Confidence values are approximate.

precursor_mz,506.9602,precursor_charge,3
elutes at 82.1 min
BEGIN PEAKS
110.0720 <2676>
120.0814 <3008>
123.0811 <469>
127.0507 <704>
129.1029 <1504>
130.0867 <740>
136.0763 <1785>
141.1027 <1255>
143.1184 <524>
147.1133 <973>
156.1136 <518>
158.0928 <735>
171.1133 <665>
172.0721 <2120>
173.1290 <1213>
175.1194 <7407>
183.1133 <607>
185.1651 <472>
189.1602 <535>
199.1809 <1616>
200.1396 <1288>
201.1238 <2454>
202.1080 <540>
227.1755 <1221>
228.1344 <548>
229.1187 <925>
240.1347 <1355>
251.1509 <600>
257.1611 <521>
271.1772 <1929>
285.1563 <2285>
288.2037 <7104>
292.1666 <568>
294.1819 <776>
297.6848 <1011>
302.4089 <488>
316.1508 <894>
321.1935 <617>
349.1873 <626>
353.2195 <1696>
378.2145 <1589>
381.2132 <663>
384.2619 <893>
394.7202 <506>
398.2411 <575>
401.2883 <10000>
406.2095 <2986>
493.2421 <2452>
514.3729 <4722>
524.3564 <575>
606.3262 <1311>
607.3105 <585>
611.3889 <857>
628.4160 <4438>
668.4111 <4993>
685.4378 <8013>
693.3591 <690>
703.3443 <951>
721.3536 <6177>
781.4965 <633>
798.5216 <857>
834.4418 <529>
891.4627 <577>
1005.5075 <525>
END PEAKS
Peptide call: K(+114.04)YSLDIGNLLLR, secure
Theoretical neutral mass: 1517.8566 Da; Error: +1.4 ppm; Bonds covered: 10 of 11; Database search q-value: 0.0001; Source protein: Phospholipid-transporting ATPase IK (ATP8B3, O60423); Organism: Homo sapiens
Peak identities: y3 (401.2883) | y6 (685.4378) | y1 (175.1194) | y2 (288.2037) | b5 (721.3536) | y6-NH3 (668.4111) | y4 (514.3729) | y5 (628.4160) | b2 (406.2095) | SL internal (201.1238) | b3 (493.2421) | IGN internal (285.1563) | GN internal (172.0721) | y2-NH3 (271.1772) | imm(Y) (136.0763) | LL-CO internal (199.1809) | a2 (378.2145) | b4 (606.3262) | NL-CO internal (200.1396) | LL internal (227.1755) | SL-CO internal (173.1290) | b5-H2O (703.3443) | LD internal (229.1187) | SLD internal (316.1508) | y3-NH3 (384.2619) | y5-NH3 (611.3889) | y7 (798.5216) | y1-NH3 (158.0928) | a5 (693.3591) | IG internal (171.1133) | y7-NH3 (781.4965) | SL-H2O internal (183.1133) | b7 (891.4627) | IGNL internal (398.2411) | NL internal (228.1344) | b6 (834.4418) | b8 (1005.5075) | IG-CO internal (143.1184)

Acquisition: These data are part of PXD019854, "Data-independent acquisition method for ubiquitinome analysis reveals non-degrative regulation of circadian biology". Sample source (organism): Homo sapiens. Sample details: strain: U2OS; material: cells; treatment: MG132 (proteasome inhibitor); dose: 10 µM; time: 4 h; medium: DMEM with 10% fetal bovine serum; extract: diGly (K-ε-GG) antibody enrichment; fraction: pool P2. Digest: trypsin. Instrument used: Q Exactive. Fragmentation used: HCD.